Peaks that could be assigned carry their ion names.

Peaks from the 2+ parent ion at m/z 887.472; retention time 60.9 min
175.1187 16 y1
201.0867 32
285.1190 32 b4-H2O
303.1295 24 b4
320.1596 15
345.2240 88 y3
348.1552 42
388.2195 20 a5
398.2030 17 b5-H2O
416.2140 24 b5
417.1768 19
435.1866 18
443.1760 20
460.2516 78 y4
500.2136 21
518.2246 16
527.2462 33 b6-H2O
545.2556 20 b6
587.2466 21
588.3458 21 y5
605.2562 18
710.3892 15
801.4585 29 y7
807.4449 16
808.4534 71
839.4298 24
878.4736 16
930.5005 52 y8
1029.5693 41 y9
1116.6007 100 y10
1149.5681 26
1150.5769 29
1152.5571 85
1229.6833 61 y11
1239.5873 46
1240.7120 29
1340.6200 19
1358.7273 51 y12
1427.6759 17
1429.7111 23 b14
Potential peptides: {"SGSALELSVENVKN[Deamidated]GIR": 0.99}
Mods: deamidation on N14; Molecular formula: C74H128N22O28; Monoisotopic mass: 1772.9268 Da; Intensity explained: 54%; Bonds covered: 11 of 16; Order not fixed by the main ion series: S1-A4, N11-V12, G15-I16

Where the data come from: Sample source (organism): Homo sapiens. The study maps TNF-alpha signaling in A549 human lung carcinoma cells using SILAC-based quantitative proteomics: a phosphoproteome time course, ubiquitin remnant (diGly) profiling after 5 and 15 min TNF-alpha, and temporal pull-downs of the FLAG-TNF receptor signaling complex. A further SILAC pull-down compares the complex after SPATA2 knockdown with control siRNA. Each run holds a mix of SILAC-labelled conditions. Protease: trypsin. Precursors were fragmented using HCD.